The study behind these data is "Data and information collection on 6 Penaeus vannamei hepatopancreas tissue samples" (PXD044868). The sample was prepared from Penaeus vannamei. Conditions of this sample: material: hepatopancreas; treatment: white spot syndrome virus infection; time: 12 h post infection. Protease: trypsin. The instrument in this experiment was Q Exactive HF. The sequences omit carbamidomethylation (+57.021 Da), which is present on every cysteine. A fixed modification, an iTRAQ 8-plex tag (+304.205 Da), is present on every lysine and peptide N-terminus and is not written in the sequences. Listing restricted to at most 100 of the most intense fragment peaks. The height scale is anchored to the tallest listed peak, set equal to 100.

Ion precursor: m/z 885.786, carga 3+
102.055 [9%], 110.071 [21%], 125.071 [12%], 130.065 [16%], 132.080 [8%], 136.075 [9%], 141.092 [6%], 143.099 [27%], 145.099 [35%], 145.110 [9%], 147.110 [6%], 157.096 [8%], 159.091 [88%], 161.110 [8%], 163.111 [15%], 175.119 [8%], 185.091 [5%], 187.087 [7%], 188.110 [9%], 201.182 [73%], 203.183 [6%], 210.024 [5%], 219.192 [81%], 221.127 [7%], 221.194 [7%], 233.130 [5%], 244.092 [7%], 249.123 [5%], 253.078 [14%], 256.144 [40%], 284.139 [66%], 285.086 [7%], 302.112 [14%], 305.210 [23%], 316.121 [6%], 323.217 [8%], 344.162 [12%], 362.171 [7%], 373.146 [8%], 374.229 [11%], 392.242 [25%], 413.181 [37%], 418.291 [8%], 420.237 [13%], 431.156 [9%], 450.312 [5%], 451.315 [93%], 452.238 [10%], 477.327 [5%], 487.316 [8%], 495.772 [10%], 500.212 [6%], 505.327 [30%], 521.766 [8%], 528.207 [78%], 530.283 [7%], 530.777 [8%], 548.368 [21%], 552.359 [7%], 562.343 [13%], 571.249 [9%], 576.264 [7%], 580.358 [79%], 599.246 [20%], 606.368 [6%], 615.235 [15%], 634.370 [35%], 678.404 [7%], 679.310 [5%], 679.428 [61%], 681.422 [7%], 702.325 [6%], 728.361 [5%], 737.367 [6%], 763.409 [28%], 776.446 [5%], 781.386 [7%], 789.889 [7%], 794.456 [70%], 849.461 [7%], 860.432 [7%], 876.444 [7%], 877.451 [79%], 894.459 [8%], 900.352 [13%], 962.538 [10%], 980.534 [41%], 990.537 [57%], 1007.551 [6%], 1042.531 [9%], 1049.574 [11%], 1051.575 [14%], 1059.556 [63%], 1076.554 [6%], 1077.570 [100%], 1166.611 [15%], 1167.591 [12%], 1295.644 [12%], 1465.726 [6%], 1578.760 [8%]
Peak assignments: 451.315 y1 +K, 580.358 y2 +E, 679.428 y3 +V, 794.456 y4 +D, 980.534 y5 +W, 1051.575 y6 +A, 1166.611 y7 +D, 1295.644 y8 +E, 1578.760 y10 +PW, 789.889 y10 2+, 392.242 b1 +S, 505.327 b2 +I, 634.370 b3 +E, 763.409 b4 +E, 877.451 b5 +N, 990.537 b6 +L, 1077.570 b7 +S, 562.343 y2-H2O, 776.446 y4-H2O, 962.538 y5-H2O, 781.386 y10-NH3 2+, 487.316 b2-H2O, 860.432 b5-NH3, 1059.556 b7-H2O, 477.327 a2, 606.368 a3, 849.461 a5, 1049.574 a7, 157.096 internal SP-CO, 185.091 internal SP, 244.092 internal EN, 256.144 internal PW-CO, 284.139 internal PW, 302.112 internal WD, 413.181 internal PWE, 431.156 internal WED, 500.212 internal SPWE, 528.207 internal PWED, 599.246 internal PWEDA, 102.055 imm E, 159.091 imm W, 305.210 cleaved tag
Best match: SIEENLSPWEDAWDVEK
Reliability: 99%
Chemical formula: C105[13C]14H179N27[15N]2O39 | Calculated mass: 2654.3325 Da | Share of listed intensity explained: 65% | From protein: Phosphoglucomutase-2 (C7M84_010926, A0A3R7QKZ5) | Order not shown by the fragments: P8-W9